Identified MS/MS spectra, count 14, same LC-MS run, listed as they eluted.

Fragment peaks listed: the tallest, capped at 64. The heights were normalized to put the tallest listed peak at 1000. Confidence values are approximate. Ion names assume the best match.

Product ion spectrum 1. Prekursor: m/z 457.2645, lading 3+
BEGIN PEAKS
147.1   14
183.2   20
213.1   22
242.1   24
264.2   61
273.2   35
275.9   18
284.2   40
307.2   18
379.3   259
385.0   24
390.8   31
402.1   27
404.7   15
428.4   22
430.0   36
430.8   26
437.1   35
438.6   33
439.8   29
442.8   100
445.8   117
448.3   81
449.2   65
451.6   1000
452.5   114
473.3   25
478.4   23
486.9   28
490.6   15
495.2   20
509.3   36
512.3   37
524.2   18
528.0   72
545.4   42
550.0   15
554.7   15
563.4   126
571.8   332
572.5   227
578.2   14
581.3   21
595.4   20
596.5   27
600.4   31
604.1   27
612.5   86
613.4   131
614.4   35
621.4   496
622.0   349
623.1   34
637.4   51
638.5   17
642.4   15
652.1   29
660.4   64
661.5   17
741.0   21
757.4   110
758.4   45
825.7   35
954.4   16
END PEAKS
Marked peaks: 147.1 = y1 +K, 545.4 = y4 +ELR, 273.2 = y4^2, 660.4 = y5 +D, 757.4 = y6 +P, 379.3 = y6^2, 430.0 = y7^2 +T, 486.9 = y8^2 +N, 571.8 = y10^2 +GI, 621.4 = y11^2 +V, 512.3 = b5, 613.4 = b6 +T, 595.4 = b6-H2O, 612.5 = b11^2 or y11-H2O^2, 451.6 = precursor-H2O^3, 614.4 = b6 iso1, 661.5 = y5 iso1, 758.4 = y6 iso1
Assignment: KVGINTPDELRK
Confidence: firm, 99%
Mass error: -0.6 ppm
Intensity explained: 56%
From protein: TfoX/Sxy family DNA transformation protein (B2M23_09015, A0A0U3GBA3)
Neutral mass: 1368.772 Da
Order not shown by the fragments: G3-I4, E9-R11

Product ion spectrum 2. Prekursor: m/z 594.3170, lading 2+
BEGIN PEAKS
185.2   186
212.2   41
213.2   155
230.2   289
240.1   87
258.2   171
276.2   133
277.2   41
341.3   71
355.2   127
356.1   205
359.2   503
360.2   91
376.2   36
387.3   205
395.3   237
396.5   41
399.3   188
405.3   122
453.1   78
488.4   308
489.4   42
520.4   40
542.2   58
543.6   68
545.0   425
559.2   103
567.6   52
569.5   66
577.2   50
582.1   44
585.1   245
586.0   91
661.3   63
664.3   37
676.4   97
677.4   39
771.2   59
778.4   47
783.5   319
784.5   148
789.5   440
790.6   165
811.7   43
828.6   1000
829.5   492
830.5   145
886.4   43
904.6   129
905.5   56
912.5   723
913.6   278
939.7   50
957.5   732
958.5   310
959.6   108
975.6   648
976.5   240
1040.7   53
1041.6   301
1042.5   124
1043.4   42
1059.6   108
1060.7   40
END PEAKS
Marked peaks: 276.2 = y2 +EK, 405.3 = y3 +E, 520.4 = y4 +D, 676.4 = y5 +R, 789.5 = y6 +I, 395.3 = y6^2, 904.6 = y7 +D, 975.6 = y8 +A, 488.4 = y8^2, 545.0 = y9^2 +L, 213.2 = b2 +VL, 399.3 = b4 +AD, 783.5 = b7 +IRD, 912.5 = b8 +E, 1041.6 = b9 +E, 258.2 = y2-H2O, 387.3 = y3-H2O, 886.4 = y7-H2O, 185.2 = a2, 677.4 = y5 iso1, 784.5 = b7 iso1, 790.6 = y6 iso1, 905.5 = y7 iso1, 913.6 = b8 iso1, 976.5 = y8 iso1, 1042.5 = b9 iso1
Assignment: VLADIRDEEK
Confidence: firm, 99%
Mass error: +0.1 ppm
Intensity explained: 51%
Neutral mass: 1186.619 Da
Order not shown by the fragments: none

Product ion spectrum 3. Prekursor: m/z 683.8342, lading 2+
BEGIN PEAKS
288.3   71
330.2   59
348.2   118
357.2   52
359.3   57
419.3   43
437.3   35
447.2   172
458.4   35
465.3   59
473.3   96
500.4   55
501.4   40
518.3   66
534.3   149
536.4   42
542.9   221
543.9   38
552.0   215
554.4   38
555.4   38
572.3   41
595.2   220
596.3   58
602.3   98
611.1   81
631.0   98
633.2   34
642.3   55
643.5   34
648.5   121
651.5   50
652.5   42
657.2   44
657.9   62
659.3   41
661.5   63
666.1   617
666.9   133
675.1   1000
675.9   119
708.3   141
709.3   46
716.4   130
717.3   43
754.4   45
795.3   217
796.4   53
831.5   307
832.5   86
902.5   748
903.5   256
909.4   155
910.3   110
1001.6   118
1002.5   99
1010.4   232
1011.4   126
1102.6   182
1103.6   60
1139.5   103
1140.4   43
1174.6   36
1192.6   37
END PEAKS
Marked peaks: 288.3 = y2 +LR, 359.3 = y3 +A, 473.3 = y4 +N, 602.3 = y5 +E, 716.4 = y6 +N, 831.5 = y7 +D, 902.5 = y8 +A, 1001.6 = y9 +V, 1102.6 = y10 +T, 552.0 = y10^2, 465.3 = b4, 536.4 = b5 +A, 1192.6 = b11, 542.9 = y10-H2O^2, 348.2 = b3-H2O, 447.2 = b4-H2O, 518.3 = b5-H2O, 633.2 = b6-H2O, 1174.6 = b11-H2O, 437.3 = a4, 675.1 = precursor-H2O^2, 717.3 = y6 iso1, 832.5 = y7 iso1, 903.5 = y8 iso1, 1103.6 = y10 iso1
Assignment: YTTVADNENALR
Confidence: firm, 99%
Mass error: +1.0 ppm
Intensity explained: 53%
Neutral mass: 1365.654 Da
Order not shown by the fragments: Y1-T2

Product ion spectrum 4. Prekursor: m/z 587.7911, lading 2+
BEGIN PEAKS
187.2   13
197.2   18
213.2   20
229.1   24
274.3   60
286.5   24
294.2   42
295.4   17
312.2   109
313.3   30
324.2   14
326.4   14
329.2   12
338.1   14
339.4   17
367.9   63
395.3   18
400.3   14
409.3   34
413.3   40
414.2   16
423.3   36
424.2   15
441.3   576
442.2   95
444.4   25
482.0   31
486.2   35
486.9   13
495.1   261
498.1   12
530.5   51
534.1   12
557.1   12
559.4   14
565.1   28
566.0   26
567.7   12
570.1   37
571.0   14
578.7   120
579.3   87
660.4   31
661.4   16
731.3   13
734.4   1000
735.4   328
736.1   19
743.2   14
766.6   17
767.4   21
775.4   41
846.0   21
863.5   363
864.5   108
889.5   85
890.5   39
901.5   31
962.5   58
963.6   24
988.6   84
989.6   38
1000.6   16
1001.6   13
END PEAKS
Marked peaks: 409.3 = y3 +AYR, 734.4 = y6 +PEV, 367.9 = y6^2, 863.5 = y7 +E, 962.5 = y8 +V, 482.0 = y8^2, 530.5 = y9^2 +P, 213.2 = b2 +DP, 312.2 = b3 +V, 441.3 = b4 +E, 294.2 = b3-H2O, 413.3 = a4, 578.7 = precursor-H2O^2, 442.2 = b4 iso1, 735.4 = y6 iso1, 864.5 = y7 iso1, 963.6 = y8 iso1
Assignment: DPVEPEVAYR
Confidence: firm, 99%
Mass error: +0.9 ppm
Intensity explained: 68%
Neutral mass: 1173.568 Da
Order not shown by the fragments: P5-V7, A8-R10

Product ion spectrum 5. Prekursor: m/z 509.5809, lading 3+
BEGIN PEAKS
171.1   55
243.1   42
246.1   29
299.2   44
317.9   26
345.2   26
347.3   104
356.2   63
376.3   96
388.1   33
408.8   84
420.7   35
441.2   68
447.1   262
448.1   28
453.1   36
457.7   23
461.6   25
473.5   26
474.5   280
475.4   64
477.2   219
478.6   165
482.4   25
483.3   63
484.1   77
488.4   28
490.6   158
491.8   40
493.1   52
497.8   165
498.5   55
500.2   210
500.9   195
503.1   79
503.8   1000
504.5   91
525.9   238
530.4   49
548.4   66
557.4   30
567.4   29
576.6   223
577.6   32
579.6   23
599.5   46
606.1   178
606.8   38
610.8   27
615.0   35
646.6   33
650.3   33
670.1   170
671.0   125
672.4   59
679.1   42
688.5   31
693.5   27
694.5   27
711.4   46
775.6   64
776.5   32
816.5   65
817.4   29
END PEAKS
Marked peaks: 376.3 = y3 +SNR, 548.4 = y5 +AT, 711.4 = y6 +Y, 615.0 = y11^2, 171.1 = b2 +AV, 299.2 = b3 +Q, 816.5 = b8, 408.8 = b8^2, 490.6 = b9^2 +Y, 525.9 = b10^2 +A, 576.6 = b11^2 +T, 530.4 = y5-H2O, 606.1 = y11-H2O^2, 670.1 = y12-H2O^2, 477.2 = y4 or y8^2, 503.8 = precursor-H2O^3, 817.4 = b8 iso1
Assignment: AVQGM(ox)ALEYATSNR
Confidence: firm, 99%
Mass error: +0.9 ppm
Intensity explained: 47%
Neutral mass: 1525.721 Da
Order not shown by the fragments: A1-V2, G4-E8, S12-R14

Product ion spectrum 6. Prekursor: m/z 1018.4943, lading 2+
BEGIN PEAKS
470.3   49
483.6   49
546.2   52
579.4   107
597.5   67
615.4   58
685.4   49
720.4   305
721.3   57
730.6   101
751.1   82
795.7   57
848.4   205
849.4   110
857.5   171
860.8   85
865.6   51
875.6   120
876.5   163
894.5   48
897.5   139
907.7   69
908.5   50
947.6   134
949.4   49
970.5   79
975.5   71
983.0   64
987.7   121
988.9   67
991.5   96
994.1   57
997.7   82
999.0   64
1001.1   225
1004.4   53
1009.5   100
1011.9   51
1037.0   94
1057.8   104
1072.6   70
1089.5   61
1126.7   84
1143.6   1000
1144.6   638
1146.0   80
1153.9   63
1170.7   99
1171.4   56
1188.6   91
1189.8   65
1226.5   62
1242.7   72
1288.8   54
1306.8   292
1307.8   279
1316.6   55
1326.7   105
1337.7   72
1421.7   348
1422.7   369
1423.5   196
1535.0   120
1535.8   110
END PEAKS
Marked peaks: 720.4 = y6, 848.4 = y7 +Q, 947.6 = y8 +V, 1143.6 = y10 +PV, 1306.8 = y11 +Y, 1421.7 = y12 +D, 1535.0 = y13 +I, 897.5 = y16^2 +GTT, 615.4 = b6, 730.6 = b7 +D, 1089.5 = b10 +YPV, 1188.6 = b11 +V, 1126.7 = y10-NH3, 597.5 = b6-H2O, 875.6 = b8-H2O, 876.5 = b8-NH3, 1072.6 = b10-NH3, 1170.7 = b11-H2O, 865.6 = a8, 1009.5 = precursor-H2O^2, 721.3 = y6 iso1, 849.4 = y7 iso1, 1144.6 = y10 iso1, 1189.8 = b11 iso1, 1307.8 = y11 iso1, 1422.7 = y12 iso1
Assignment: IEGTTIDYPVVQTDNNEK
Confidence: good, 90%
Mass error: -0.3 ppm
Intensity explained: 63%
Neutral mass: 2034.974 Da
Order not shown by the fragments: I1-E2, G3-T5, P9-V10, T13-K18

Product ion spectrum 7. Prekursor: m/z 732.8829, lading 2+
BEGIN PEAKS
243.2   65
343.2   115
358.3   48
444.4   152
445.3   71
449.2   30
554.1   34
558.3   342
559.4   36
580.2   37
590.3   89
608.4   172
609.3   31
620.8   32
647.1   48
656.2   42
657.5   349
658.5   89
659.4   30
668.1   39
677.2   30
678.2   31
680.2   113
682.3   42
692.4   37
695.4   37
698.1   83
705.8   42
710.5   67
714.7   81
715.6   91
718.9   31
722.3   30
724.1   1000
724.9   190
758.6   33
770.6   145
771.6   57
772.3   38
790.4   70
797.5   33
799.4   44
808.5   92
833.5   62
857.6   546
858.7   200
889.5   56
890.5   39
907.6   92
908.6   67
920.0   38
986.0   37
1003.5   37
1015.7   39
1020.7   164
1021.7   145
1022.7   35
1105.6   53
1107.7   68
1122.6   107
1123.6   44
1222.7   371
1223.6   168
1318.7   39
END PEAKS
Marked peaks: 343.2 = y3 +PVK, 444.4 = y4 +T, 558.3 = y5 +N, 657.5 = y6 +V, 770.6 = y7 +L, 857.6 = y8 +S, 1020.7 = y9 +Y, 1107.7 = y10 +S, 1222.7 = y11 +D, 243.2 = b2 +LE, 358.3 = b3 +D, 608.4 = b5 +SY, 695.4 = b6 +S, 808.5 = b7 +L, 907.6 = b8 +V, 1122.6 = b10 +NT, 1318.7 = b12 +PV, 590.3 = b5-H2O, 790.4 = b7-H2O, 889.5 = b8-H2O, 1105.6 = b10-NH3, 580.2 = a5, 724.1 = precursor-H2O^2, 559.4 = y5 iso1, 609.3 = b5 iso1, 658.5 = y6 iso1, 771.6 = y7 iso1, 858.7 = y8 iso1, 890.5 = b8-H2O iso1, 908.6 = b8 iso1, 1123.6 = b10 iso1, 1223.6 = y11 iso1
Assignment: LEDSYSLVNTPVK
Confidence: firm, 99%
Mass error: +0.3 ppm
Intensity explained: 74%
From protein: PRC-barrel domain-containing protein (B2M23_07715, A0AAC9QTM1)
Neutral mass: 1463.751 Da
Order not shown by the fragments: L1-E2, P11-V12

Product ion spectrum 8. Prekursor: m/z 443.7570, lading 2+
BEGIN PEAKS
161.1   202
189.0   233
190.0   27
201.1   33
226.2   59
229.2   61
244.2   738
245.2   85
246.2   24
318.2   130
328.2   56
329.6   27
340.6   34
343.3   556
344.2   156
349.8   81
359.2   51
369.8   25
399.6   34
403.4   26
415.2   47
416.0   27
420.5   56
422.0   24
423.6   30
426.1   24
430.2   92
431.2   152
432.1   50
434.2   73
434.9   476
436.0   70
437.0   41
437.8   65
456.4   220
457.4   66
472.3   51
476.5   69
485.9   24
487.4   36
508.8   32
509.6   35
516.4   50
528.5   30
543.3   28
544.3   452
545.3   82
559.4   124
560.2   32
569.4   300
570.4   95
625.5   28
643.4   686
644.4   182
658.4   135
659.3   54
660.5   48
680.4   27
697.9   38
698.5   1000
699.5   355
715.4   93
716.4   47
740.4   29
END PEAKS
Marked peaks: 244.2 = y2 +PK, 343.3 = y3 +V, 456.4 = y4 +L, 569.4 = y5 +I, 698.5 = y6 +E, 349.8 = y6^2, 189.0 = b2 +GM, 318.2 = b3 +E, 431.2 = b4 +I, 544.3 = b5 +L, 643.4 = b6 +V, 740.4 = b7 +P, 226.2 = y2-H2O, 680.4 = y6-H2O, 161.1 = a2, 434.9 = precursor-H2O^2, 432.1 = b4 iso1, 457.4 = y4 iso1, 545.3 = b5 iso1, 570.4 = y5 iso1, 644.4 = b6 iso1, 699.5 = y6 iso1
Assignment: GMEILVPK
Confidence: firm, 99%
Mass error: +0.1 ppm
Intensity explained: 74%
Neutral mass: 885.499 Da
Order not shown by the fragments: G1-M2

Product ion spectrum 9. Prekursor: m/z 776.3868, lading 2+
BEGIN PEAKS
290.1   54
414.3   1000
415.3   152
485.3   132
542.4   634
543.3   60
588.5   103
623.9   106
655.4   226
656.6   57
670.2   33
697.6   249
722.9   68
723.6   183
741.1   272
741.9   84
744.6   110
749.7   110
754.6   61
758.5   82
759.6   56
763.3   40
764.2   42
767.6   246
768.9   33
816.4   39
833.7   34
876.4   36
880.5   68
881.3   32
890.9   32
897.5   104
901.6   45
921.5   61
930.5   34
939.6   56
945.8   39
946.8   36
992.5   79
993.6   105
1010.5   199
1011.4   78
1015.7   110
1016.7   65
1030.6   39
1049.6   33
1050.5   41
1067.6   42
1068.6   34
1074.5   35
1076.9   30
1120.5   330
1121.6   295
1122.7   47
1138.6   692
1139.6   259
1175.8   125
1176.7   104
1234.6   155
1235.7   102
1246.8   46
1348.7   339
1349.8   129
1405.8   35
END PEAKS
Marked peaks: 414.3 = y4, 485.3 = y5 +A, 542.4 = y6 +G, 655.4 = y7 +L, 754.6 = y8 +V, 901.6 = y9 +M(ox), 1015.7 = y10 +N, 1175.8 = y11 +C(cam), 588.5 = y11^2, 1246.8 = y12 +A, 623.9 = y12^2, 697.6 = y13^2 +F, 741.1 = y14^2 +S, 897.5 = b8, 1010.5 = b9 +L, 1067.6 = b10 +G, 1138.6 = b11 +A, 1348.7 = b13 +PI, 1405.8 = b14 +G, 880.5 = b8-NH3, 992.5 = b9-H2O, 993.6 = b9-NH3, 1049.6 = b10-H2O, 1050.5 = b10-NH3, 1120.5 = b11-H2O, 767.6 = precursor-H2O^2, 415.3 = y4 iso1, 543.3 = y6 iso1, 881.3 = b8-NH3 iso1, 1011.4 = b9 iso1, 1016.7 = y10 iso1, 1068.6 = b10 iso1, 1139.6 = b11 iso1, 1176.7 = y11 iso1, 1349.8 = b13 iso1
Assignment: ASFAC(cam)NM(ox)VLGAPIGK
Confidence: firm, 99%
Mass error: +0.3 ppm
Intensity explained: 76%
From protein: Microcompartment protein PduB (pduB, A0A0U3E083)
Neutral mass: 1550.759 Da
Order not shown by the fragments: P12-I13

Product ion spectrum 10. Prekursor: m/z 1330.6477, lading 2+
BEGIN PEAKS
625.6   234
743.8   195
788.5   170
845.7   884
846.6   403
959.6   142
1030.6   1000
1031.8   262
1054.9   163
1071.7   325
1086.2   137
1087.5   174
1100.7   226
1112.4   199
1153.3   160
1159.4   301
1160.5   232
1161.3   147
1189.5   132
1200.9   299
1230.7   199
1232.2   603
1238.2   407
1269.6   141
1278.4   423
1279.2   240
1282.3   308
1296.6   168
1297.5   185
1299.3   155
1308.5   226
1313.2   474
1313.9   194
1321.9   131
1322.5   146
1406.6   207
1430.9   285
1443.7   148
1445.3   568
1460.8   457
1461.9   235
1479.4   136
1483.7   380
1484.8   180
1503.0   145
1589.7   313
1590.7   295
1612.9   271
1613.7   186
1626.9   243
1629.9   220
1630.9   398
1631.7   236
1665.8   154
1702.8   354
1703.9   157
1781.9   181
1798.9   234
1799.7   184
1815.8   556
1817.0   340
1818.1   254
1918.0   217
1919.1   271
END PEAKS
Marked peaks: 625.6 = y5, 788.5 = y6 +Y, 845.7 = y7 +G, 1030.6 = y9 +GQ, 1230.7 = y11 +AE, 1460.8 = y13 +ET, 1589.7 = y14 +E, 1702.8 = y15 +I, 1918.0 = y17 +SQ, 959.6 = y17^2, 1071.7 = b11, 1200.9 = b12 +E, 1430.9 = b14 +ET, 1630.9 = b16 +AE, 1815.8 = b18 +GQ, 1443.7 = y13-NH3, 1612.9 = b16-H2O, 1798.9 = b18-NH3, 1159.4 = y22^2 or y10, 1321.9 = precursor-H2O^2, 846.6 = y7 iso1, 1461.9 = y13 iso1, 1590.7 = y14 iso1, 1613.7 = b16-H2O iso1, 1703.9 = y15 iso1, 1799.7 = b18-NH3 iso1, 1817.0 = b18 iso1, 1919.1 = y17 iso1
Assignment: MVLVGATASQIEETAEGQGYYSTVR
Confidence: good, 90%
Mass error: +0.3 ppm
Intensity explained: 51%
From protein: UDP-N-acetylmuramoylalanine--D-glutamate ligase (murD, A0AAC9QXR6)
Neutral mass: 2659.281 Da
Order not shown by the fragments: M1-A8, S9-Q10, E13-T14, A15-E16, G17-Q18, Y21-R25

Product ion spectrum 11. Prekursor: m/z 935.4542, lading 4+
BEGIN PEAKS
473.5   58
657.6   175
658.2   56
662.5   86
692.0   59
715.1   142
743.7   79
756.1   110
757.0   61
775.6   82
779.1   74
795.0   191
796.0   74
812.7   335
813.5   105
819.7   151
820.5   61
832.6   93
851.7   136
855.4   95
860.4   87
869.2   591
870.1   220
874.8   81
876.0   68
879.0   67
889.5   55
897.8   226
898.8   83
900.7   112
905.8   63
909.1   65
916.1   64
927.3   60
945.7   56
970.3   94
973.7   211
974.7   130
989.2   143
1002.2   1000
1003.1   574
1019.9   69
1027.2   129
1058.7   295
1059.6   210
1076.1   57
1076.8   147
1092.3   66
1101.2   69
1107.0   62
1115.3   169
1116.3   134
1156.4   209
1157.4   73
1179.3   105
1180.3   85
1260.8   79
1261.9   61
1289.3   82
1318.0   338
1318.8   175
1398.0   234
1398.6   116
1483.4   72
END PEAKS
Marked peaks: 657.6 = y12^2, 715.1 = y13^2 +D, 795.0 = y14^2 +C(cam), 851.7 = y15^2 +I, 916.1 = y16^2 +E, 1002.2 = y18^2 +GD, 1058.7 = y19^2 +L, 1115.3 = y20^2 +I, 1179.3 = y21^2 +Q, 1260.8 = y22^2 +Y, 1289.3 = y23^2 +G, 1318.0 = y24^2 +G, 879.0 = y24^3, 1398.0 = y25^2 +C(cam), 775.6 = b8, 832.6 = b9 +G, 945.7 = b10 +I, 473.5 = b10^2, 692.0 = b14^2, 756.1 = b15^2 +Q, 812.7 = b16^2 +I, 869.2 = b17^2 +L, 897.8 = b18^2 +G, 1076.1 = b21^2 +DEI, 1156.4 = b22^2 +C(cam), 662.5 = b7 or y18-H2O^3, 973.7 = y17^2 or b27^3
Assignment: HTAGVPVIGIC(cam)GGYQILGDEIC(cam)DPHC(cam)VESTVGSIK
Confidence: firm, 99%
Mass error: +0.7 ppm
Intensity explained: 56%
From protein: Cobyric acid synthase (cobQ, A0AAC9W3D3)
Neutral mass: 3737.788 Da
Order not shown by the fragments: H1-I8, P24-K35

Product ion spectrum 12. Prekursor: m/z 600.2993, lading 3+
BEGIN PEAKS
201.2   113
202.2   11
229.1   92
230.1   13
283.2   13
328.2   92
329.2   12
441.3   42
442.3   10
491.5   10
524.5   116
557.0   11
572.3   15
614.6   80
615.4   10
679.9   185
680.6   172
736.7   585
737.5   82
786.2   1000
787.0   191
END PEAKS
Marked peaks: 614.6 = y11^2, 679.9 = y12^2 +M, 736.7 = y13^2 +I, 786.2 = y14^2 +V, 524.5 = y14^3, 229.1 = b2 +DI, 441.3 = b4 +VI, 572.3 = b5 +M, 201.2 = a2, 442.3 = b4 iso1
Assignment: DIVIMDMEAGIEHLGR
Confidence: good, 90%
Mass error: +0.4 ppm
Intensity explained: 78%
From protein: Carbon monoxide dehydrogenase (B2M23_08405, A0AAC9W347)
Neutral mass: 1797.876 Da
Order not shown by the fragments: D1-I2, D6-R16

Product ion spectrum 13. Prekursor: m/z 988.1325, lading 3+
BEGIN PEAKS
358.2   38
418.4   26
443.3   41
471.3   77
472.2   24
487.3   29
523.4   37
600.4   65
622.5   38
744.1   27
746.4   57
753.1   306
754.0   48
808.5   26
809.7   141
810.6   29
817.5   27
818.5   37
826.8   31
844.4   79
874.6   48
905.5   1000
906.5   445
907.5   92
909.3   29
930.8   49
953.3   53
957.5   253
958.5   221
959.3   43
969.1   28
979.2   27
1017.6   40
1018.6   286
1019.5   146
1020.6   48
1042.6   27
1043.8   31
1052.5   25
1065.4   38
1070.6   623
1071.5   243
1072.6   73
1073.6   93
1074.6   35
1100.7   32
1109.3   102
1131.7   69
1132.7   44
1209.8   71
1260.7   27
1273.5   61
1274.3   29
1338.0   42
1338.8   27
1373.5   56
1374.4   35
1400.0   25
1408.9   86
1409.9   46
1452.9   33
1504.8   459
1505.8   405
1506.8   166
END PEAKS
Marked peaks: 418.4 = y4, 817.5 = y8, 523.4 = y10^2 +DL, 953.3 = b8, 1073.6 = b19^2, 1109.3 = b20^2 +A, 1408.9 = b26^2, 905.5 = y25-H2O^3
Assignment: MVDLVEEHTGVNFDVMTDLAEAQEAAK
Confidence: good, 90%
Mass error: +0.7 ppm
Intensity explained: 20%
From protein: Lysine--tRNA ligase (lysS, A0AAC9QSX8)
Neutral mass: 2961.376 Da
Order not shown by the fragments: M1-H8, T9-T17, D18-L19, E21-Q23, E24-A26

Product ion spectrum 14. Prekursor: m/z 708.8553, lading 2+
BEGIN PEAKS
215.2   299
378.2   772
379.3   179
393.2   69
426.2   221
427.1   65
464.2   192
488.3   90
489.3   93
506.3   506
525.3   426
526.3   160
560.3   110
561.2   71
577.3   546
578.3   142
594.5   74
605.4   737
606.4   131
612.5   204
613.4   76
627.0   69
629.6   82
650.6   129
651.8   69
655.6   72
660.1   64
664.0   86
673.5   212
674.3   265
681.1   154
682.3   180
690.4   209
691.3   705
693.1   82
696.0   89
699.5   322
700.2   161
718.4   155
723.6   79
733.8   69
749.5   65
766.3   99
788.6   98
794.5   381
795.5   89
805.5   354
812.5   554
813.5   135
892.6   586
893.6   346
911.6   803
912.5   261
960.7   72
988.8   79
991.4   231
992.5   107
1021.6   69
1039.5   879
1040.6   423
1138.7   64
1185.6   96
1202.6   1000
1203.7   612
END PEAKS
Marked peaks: 215.2 = y2 +PV, 378.2 = y3 +Y, 506.3 = y4 +Q, 605.4 = y5 +V, 718.4 = y6 +L, 805.5 = y7 +S, 892.6 = y8 +S, 1138.7 = y10 +FV, 426.2 = b3 +DYF, 525.3 = b4 +V, 612.5 = b5 +S, 812.5 = b7 +SL, 911.6 = b8 +V, 1039.5 = b9 +Q, 1202.6 = b10 +Y, 488.3 = y4-H2O, 489.3 = y4-NH3, 794.5 = b7-H2O, 1021.6 = b9-H2O, 1185.6 = b10-NH3, 379.3 = y3 iso1, 427.1 = b3 iso1, 526.3 = b4 iso1, 606.4 = y5 iso1, 613.4 = b5 iso1, 795.5 = b7-H2O iso1, 813.5 = b7 iso1, 893.6 = y8 iso1, 912.5 = b8 iso1, 1040.6 = b9 iso1, 1203.7 = b10 iso1
Assignment: DYFVSSLVQYPV
Confidence: firm, 99%
Mass error: -0.9 ppm
Intensity explained: 68%
From protein: Adenine phosphoribosyltransferase (apt, A0AAC9W333)
Neutral mass: 1415.696 Da
Order not shown by the fragments: D1-Y2, P11-V12

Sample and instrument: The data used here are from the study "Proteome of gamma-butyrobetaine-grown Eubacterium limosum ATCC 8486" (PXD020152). Sample origin: Eubacterium limosum. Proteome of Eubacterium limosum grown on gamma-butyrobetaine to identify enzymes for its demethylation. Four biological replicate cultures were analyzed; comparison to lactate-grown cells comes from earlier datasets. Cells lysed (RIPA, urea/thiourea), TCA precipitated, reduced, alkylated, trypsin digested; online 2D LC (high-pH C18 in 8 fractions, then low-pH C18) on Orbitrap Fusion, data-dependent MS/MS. Recorded for this sample: strain: ATCC 8486; genome: CP019962.1; material: cells; treatment: gamma-butyrobetaine as growth substrate; dose: 50 mM; medium: defined anaerobic low salt medium. The peptides result from digestion with trypsin. Spectrometer: Orbitrap Fusion. The fragment scans are low resolution (about ±0.5 m/z).